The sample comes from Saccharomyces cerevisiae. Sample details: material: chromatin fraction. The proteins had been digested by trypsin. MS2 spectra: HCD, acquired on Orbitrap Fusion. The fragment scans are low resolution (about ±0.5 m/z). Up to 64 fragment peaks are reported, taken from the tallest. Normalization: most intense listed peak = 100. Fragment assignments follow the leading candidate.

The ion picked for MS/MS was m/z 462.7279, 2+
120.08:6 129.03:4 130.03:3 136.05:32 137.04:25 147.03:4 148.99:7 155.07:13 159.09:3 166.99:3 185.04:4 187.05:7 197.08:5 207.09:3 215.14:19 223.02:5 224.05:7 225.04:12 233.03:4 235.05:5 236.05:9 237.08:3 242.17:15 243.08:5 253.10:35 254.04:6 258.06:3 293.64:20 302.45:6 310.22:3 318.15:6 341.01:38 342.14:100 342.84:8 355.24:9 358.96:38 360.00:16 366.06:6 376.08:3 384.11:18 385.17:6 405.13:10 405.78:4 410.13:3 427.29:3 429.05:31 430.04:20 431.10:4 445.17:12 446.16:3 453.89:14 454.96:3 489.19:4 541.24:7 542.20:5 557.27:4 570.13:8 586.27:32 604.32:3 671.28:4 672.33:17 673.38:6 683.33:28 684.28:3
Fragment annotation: [(155.07, "y1"), (159.09, "Imm-W"), (225.04, "a2"), (235.05, "b2-H2O"), (236.05, "b2-NH3"), (242.17, "y2"), (253.10, "b2"), (342.14, "b5^2"), (355.24, "y3"), (366.06, "b3-H2O"), (384.11, "b3"), (385.17, "b3 isotope"), (405.13, "y6^2"), (453.89, "precursor-H2O^2"), (541.24, "y4"), (570.13, "b4"), (672.33, "y5"), (673.38, "y5 isotope"), (683.33, "b5"), (684.28, "b5 isotope")]
Proposed sequence: DHMWLSK[Label:13C(6)15N(2)] [very strong, 99%]
Modified residues: a heavy SILAC label on K7 | Molecular formula: C35[13C]6H61N9[15N]2O11S | Theoretical neutral mass: 923.4415 Da | Mass error: -0.2 ppm | Backbone bonds with an ion: 6 of 6 | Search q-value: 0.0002 | Observed mass: 923.441 Da | Order not fixed by the main ion series: none